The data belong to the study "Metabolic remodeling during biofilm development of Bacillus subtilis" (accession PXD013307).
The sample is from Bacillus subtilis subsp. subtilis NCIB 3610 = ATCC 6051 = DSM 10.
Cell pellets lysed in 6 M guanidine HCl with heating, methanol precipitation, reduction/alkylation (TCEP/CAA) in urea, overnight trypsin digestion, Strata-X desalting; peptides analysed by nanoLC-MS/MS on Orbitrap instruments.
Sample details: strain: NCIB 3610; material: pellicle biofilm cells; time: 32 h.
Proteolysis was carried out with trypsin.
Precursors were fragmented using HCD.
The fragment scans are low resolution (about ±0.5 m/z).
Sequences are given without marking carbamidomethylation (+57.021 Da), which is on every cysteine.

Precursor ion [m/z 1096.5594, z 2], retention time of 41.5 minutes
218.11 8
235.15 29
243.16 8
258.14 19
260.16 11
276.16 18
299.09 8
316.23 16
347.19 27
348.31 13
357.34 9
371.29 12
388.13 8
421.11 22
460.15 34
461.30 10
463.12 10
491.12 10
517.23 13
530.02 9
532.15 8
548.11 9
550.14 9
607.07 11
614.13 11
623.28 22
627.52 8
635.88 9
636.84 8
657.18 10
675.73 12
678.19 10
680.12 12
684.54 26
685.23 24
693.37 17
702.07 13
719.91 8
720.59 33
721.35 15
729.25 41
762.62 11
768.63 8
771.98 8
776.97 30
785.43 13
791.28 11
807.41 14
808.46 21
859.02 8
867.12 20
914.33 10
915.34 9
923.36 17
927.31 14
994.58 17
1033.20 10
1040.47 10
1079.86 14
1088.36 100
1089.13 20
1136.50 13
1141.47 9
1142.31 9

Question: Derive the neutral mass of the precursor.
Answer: 2191.104 Da, found by subtracting 1.00728 from the m/z and multiplying the difference by 2.

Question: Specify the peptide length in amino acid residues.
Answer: Residues: 20.

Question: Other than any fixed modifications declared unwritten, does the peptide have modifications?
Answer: No, none.

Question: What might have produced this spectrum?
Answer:
1) QNQHGHLEIGGVDALYLAEK	0.99

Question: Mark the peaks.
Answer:
276.16	y2
347.19	y3
460.15	y4
623.28	y5
807.41	y7
243.16	b2
729.25	b14^2+
258.14	y2-18
491.12	b4-17
548.11	b5-17
685.23	b6-17
927.31	b8-17
1040.47	b9-17
1088.36	precursor-17^2+
461.30	y4 M+1

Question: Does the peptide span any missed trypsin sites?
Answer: There are none.